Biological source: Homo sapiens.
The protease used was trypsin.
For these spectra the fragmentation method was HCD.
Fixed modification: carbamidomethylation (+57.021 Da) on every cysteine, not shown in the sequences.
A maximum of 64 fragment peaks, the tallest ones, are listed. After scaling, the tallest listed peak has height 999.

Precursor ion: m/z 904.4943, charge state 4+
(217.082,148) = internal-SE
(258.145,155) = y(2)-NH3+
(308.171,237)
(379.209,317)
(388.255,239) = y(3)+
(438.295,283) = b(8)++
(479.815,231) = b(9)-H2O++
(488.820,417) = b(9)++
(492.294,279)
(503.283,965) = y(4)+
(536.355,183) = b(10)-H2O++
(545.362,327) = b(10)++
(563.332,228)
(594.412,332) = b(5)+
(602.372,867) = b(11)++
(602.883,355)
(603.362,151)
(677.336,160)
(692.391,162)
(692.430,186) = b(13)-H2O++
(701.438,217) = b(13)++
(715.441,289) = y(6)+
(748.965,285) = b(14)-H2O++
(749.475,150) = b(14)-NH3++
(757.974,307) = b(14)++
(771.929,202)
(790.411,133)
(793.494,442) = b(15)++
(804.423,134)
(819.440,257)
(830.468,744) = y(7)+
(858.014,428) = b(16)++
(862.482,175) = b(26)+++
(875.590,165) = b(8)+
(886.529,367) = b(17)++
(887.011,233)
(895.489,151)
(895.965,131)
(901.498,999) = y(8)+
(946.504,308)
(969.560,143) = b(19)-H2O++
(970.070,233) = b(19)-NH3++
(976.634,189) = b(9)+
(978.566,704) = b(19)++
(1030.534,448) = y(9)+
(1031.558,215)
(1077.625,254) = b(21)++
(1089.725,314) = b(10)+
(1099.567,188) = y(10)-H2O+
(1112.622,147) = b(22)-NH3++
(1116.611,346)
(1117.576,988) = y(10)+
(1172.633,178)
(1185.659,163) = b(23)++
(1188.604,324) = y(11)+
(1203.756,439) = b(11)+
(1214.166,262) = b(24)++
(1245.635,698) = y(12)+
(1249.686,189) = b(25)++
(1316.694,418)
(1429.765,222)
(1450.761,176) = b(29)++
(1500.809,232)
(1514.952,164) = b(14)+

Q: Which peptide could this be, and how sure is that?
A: RKPVLPALTINPTIAEGPSPTSEGASEAN[Deamidated]LVDLQK
Confidence: 0.98

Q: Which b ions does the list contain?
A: b5, b8, b9, b10, b11, b13, b14, b15, b16, b17, b19, b21, b23, b24, b25, b26 and b29.

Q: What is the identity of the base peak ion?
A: m/z: 901.498 | Ion: y(8)+ | Description: the last 8 residues (ANLVDLQK), charge 1+

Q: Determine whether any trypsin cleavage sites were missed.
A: After R1; 1 in total.

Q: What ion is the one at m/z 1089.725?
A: That peak, m/z 1089.725, is b(10)+: the first 10 residues (RKPVLPALTI), charge 1+.